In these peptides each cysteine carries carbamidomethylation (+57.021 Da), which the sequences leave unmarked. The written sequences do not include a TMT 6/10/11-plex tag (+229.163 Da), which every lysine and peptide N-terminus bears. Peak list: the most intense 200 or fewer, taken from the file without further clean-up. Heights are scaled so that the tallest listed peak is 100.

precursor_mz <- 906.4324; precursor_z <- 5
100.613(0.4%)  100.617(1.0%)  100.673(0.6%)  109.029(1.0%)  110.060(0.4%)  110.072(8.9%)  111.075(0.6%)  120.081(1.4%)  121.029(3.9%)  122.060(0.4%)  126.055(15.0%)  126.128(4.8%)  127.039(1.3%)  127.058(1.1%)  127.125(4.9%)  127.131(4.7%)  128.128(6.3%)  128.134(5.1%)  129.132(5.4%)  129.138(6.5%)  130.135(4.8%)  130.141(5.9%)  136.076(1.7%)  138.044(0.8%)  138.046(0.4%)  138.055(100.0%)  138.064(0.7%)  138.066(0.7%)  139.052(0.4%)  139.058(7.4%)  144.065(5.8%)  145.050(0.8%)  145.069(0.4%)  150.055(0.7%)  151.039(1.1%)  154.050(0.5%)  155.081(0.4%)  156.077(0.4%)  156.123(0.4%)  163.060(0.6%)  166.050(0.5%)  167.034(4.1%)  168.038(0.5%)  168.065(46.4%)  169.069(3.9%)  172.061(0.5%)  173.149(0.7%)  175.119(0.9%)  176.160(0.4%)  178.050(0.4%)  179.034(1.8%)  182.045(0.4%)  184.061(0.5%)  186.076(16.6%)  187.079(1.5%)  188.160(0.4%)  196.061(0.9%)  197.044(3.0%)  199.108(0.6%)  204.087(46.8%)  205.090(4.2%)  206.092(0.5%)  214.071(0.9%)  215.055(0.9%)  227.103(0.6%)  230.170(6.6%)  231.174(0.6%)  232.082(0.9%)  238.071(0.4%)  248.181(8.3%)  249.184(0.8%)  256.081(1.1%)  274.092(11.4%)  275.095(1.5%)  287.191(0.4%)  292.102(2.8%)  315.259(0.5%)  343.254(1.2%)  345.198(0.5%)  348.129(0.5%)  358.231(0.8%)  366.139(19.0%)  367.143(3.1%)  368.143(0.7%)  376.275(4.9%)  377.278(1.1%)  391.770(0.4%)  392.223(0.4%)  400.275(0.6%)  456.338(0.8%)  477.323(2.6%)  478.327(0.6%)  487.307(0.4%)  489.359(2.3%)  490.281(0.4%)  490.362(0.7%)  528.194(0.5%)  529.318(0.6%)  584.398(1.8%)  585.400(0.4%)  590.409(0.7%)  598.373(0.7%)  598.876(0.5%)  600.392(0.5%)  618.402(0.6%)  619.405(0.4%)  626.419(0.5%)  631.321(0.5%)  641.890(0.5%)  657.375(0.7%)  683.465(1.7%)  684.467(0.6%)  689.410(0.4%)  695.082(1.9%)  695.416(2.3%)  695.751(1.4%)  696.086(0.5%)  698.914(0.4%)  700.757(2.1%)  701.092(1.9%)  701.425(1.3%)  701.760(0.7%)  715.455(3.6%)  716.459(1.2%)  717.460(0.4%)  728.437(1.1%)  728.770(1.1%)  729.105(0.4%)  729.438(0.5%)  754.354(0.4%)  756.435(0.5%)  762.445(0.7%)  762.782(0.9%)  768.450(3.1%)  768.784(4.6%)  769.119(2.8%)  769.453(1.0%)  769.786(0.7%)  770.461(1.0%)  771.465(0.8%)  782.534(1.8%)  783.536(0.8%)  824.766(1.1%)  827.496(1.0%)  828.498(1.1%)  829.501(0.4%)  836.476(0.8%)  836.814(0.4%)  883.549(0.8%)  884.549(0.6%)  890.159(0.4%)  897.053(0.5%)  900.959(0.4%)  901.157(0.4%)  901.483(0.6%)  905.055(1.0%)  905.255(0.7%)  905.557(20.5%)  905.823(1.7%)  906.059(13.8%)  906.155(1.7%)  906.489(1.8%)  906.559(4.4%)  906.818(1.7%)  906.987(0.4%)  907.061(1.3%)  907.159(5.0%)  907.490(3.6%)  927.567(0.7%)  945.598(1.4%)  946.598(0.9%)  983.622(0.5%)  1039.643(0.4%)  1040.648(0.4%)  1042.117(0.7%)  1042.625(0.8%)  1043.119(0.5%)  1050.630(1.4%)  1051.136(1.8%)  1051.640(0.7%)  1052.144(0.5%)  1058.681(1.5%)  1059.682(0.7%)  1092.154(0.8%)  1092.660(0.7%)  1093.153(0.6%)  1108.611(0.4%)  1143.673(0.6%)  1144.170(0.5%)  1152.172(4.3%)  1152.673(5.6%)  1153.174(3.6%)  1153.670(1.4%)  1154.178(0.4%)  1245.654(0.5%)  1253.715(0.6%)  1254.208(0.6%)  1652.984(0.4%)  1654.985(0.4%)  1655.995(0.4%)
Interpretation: LLQVVYLHSNNITK, glycosylated (about 2426 Da of glycan, composition uncertain), taking the precursor as the M+2 isotope peak - 0.90
Peaks accounted for: y(1)+ (376.28) | y(2)+ (477.32) | b(1)+ (343.25) | b(3)+ (584.40) | b(4)+ (683.47) | b(5)+ (782.53) | b(6)+ (945.60) | b(7)+ (1058.68) | ox HexNAc fragment (138.06) | ox HexNAc fragment (144.07) | ox HexNAc-2H2O (168.07) | ox HexNAc-H2O (186.08) | ox HexNAc (204.09) | ox HexHexNAc (366.14) | Y0+++ (700.76) | Y1+++ (768.45) | Y0++ (1050.63) | Y1++ (1152.17) | imm. H (110.07) | imm. Y (136.08) | whole tag (230.17) | reporter ion (126.13) | reporter ion (127.13) | reporter ion (127.13) | reporter ion (128.13) | reporter ion (128.13) | reporter ion (129.13) | reporter ion (129.14) | reporter ion (130.14) | reporter ion (130.14) | imm. H isotope (111.08) | ox HexNAc fragment isotope (145.07) | ox HexNAc-2H2O isotope (169.07) | ox HexNAc-H2O isotope (187.08) | ox HexNAc isotope (205.09) | ox HexNAc 2nd isotope (206.09) | whole tag isotope (231.17) | ox HexHexNAc isotope (367.14) | ox HexHexNAc 2nd isotope (368.14) | y(1)+ isotope (377.28) | y(2)+ isotope (478.33) | b(3)+ isotope (585.40) | b(4)+ isotope (684.47) | Y0+++ isotope (701.09) | Y0+++ 2nd isotope (701.43) | Y0+++ 3rd isotope (701.76) | Y1+++ isotope (768.78) | Y1+++ 2nd isotope (769.12) | Y1+++ 3rd isotope (769.45) | b(5)+ isotope (783.54) | b(6)+ isotope (946.60) | Y0++ isotope (1051.14) | Y0++ 2nd isotope (1051.64) | Y0++ 3rd isotope (1052.14) | b(7)+ isotope (1059.68) | Y1++ isotope (1152.67) | Y1++ 2nd isotope (1153.17) | Y1++ 3rd isotope (1153.67)

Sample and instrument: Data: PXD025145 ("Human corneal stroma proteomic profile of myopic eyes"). The biological material was derived from Homo sapiens. Conditions of this sample: run type: fraction series; material: corneal stroma tissue (surgical lenticule); clinical group: myopia; tmt channels: low myopia (3 pools) and high myopia (3 pools); fraction: fraction 14. The proteins were cleaved with trypsin. The instrument was Q Exactive, and the fragmentation method was HCD.